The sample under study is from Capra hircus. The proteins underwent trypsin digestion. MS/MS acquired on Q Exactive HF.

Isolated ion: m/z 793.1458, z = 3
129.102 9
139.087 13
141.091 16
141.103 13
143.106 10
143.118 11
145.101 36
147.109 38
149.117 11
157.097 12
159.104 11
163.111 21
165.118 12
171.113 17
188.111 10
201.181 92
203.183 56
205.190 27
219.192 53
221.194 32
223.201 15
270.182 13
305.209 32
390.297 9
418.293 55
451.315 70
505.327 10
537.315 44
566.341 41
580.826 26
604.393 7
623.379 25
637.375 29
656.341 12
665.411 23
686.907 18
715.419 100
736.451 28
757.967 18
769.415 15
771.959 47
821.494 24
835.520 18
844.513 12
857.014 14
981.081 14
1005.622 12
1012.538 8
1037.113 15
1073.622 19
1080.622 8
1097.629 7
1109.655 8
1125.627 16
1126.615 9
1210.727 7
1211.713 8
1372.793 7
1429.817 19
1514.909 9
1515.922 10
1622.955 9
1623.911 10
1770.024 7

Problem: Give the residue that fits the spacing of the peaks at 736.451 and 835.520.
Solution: The gap comes to 99.069. The residue that fits is valine (V), residue mass 99.068.

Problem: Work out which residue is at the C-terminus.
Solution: That is lysine (K).

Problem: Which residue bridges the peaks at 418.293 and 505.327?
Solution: gap=87.034; residue=serine (S); residue mass=87.032

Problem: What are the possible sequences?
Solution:
#1 [iTRAQ8plex]-ISVTRPDSIVGIVAVDK[iTRAQ8plex]	confident

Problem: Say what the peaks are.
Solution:
* 129.10 = internal-VG-CO
* 143.12 = internal-GI-CO
* 157.10 = internal-VG
* 171.11 = internal-GI
* 270.18 = internal-IVG
* 305.21 = cleaved tag
* 390.30 = a1+
* 418.29 = b1+
* 451.32 = y1+
* 505.33 = b2+
* 537.32 = b7++
* 566.34 = y2+
* 580.83 = b8++
* 604.39 = b3+
* 637.38 = b9++
* 665.41 = y3+
* 686.91 = b10++
* 715.42 = b11++
* 736.45 = y4+
* 771.96 = b12++
* 821.49 = b13++
* 835.52 = y5+
* 844.51 = b5-NH3+
* 857.01 = b14++
* 1005.62 = y7+
* 1073.62 = b7+
* 1372.79 = b10+
* 1429.82 = b11+

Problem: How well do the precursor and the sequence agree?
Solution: The computed m/z is 793.1473; the error is therefore -1.9 ppm.

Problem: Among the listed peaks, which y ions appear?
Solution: y1, y2, y3, y4, y5 and y7.

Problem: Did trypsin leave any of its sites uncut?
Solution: No missed cleavages.